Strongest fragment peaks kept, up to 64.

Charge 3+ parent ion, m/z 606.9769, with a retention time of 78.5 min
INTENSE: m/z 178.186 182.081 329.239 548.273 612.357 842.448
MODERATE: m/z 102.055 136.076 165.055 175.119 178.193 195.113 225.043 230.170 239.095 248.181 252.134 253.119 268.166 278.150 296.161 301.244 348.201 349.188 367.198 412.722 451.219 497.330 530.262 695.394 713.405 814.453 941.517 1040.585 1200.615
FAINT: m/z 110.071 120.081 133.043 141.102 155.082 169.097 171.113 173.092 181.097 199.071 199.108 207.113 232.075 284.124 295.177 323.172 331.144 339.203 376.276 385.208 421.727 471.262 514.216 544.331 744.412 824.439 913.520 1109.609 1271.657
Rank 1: (tmt)-VPADTEVVC(cam)APPTAY
Confidence in the match: 0.99
Mods: a TMT 6/10/11-plex tag on the N-terminus and carbamidomethylation on C9
Formula: C78[13C]4H128N17[15N]O26S
Calculated monoisotopic mass: 1817.9072 Da
Precursor mass error: +0.9 ppm
Share of listed intensity explained: 71%
Bond coverage: 12 of 14
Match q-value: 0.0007
Source protein: Triosephosphate isomerase (TPI1, P60174)
Residues: 34-48
Neutral mass: 1817.909 Da
Peptide ends: one end was not made by the enzyme
Ion assignments: imm E = 102.055; imm C(cam) = 133.043; imm Y = 136.076; internal-PA-CO = 141.102; internal-TA-H2O = 155.082; internal-PA = 169.097; internal-PT-CO = 171.113; internal-TA = 173.092; internal-PT-H2O = 181.097; y1 = 182.081; internal-PP = 195.113; internal-PT = 199.108; cleaved tag = 230.170; internal-C(cam)A = 232.075; y2 = 253.119; internal-PPT-H2O = 278.150; internal-PAD = 284.124; internal-PPT = 296.161; a1 = 301.244; b1 = 329.239; internal-VC(cam)A = 331.144; internal-APPT = 367.198; y4 = 451.219; b3 = 497.330; internal-PADTE = 514.216; y5-H2O = 530.262; y5 = 548.273; b4 = 612.357; b5-H2O = 695.394; b5 = 713.405; a6 = 814.453; b6-H2O = 824.439; b6 = 842.448; a7 = 913.520; b7 = 941.517; b8 = 1040.585; b9 = 1200.615; b10 = 1271.657

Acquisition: The sample was obtained from Homo sapiens. Enzyme used for proteolysis: trypsin. MS/MS on Q Exactive, fragmentation by HCD.